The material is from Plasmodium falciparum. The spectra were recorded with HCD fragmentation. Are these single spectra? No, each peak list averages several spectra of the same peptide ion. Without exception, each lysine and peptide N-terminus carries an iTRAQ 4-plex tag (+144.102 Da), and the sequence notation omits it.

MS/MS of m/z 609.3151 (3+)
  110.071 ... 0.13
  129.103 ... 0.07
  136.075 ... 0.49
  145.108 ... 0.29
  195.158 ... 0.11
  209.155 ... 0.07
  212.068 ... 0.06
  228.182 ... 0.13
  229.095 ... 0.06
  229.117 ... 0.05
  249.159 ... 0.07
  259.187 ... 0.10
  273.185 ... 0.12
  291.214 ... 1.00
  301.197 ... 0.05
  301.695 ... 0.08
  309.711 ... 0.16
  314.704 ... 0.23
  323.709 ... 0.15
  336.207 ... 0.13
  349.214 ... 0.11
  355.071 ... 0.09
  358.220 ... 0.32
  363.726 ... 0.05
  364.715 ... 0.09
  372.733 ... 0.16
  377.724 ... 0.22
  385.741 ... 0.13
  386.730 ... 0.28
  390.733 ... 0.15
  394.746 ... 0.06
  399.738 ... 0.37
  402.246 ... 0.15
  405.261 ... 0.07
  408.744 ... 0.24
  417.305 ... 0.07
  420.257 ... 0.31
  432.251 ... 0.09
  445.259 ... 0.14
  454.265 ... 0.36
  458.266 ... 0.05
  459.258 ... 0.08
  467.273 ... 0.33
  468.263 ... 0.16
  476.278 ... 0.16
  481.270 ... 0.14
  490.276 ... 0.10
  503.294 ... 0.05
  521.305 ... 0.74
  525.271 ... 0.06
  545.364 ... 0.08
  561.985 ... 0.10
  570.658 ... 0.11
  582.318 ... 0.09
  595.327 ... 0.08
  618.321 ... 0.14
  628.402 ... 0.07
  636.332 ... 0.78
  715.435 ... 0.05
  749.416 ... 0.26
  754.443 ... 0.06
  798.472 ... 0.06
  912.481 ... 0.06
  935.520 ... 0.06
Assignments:
136.075,imm. Y
145.108,cleaved tag
209.155,b1^2+
229.117,ID internal
273.185,b2^2+
291.214,y1
314.704,b3-H2O^2+
323.709,b3^2+
358.220,b4-H3PO4^2+
402.246,y2-H2O
408.744,b5-H3PO4^2+
417.305,b1
420.257,y2
490.276,b6-H3PO4^2+
503.294,y3-H2O
521.305,y3
545.364,b2
618.321,y4-H2O
628.402,b3-H2O
636.332,y4
715.435,b4-H3PO4
749.416,y5
912.481,y6
Leading candidate: KQTS[Phospho]TYIDTEK
Estimated probability: 55%
Other contenders: KQT[Phospho]STYIDTEK [40%]
Protein match: Cytoadherence-linked asexual protein 3.1 (CLAG3.1, O77310)
Location: 1379-1389
Taxon: Plasmodium falciparum